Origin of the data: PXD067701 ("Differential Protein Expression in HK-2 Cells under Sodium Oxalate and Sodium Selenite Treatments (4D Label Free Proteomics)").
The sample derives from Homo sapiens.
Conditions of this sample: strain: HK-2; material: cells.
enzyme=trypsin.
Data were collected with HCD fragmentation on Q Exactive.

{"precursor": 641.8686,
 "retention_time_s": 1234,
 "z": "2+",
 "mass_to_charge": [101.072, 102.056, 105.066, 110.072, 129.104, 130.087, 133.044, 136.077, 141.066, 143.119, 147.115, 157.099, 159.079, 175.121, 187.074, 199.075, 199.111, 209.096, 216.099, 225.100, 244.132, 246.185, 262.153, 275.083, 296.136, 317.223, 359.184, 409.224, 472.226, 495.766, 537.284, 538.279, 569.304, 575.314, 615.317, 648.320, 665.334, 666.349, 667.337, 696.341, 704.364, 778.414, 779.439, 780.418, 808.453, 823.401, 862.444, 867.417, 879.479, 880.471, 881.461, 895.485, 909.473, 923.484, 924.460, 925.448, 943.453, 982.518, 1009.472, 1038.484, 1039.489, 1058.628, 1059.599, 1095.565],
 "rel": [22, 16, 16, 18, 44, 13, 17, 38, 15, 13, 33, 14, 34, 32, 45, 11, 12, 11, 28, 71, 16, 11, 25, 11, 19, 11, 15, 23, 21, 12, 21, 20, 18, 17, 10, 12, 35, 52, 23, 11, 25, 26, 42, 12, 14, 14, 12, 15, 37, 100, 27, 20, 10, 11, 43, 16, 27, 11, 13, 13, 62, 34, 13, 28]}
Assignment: SHANSAVVLSAVK, secure
Precursor mass error: +14.4 ppm
Explained intensity: 20%
Bonds covered: 6 of 12
Neutral mass: 1281.723 Da
Termini: one end was not made by the enzyme
Order taken from the database: S1-H2, N4-L9
Peaks accounted for: imm H at 110.072, y1-H2O+ at 129.104, y1-NH3+ at 130.087, y1+ at 147.115, b2+ at 225.100, y2+ at 246.185, b3+ at 296.136, y3+ at 317.223, b9-NH3+ at 862.444, b9+ at 879.479, y11+ at 1058.628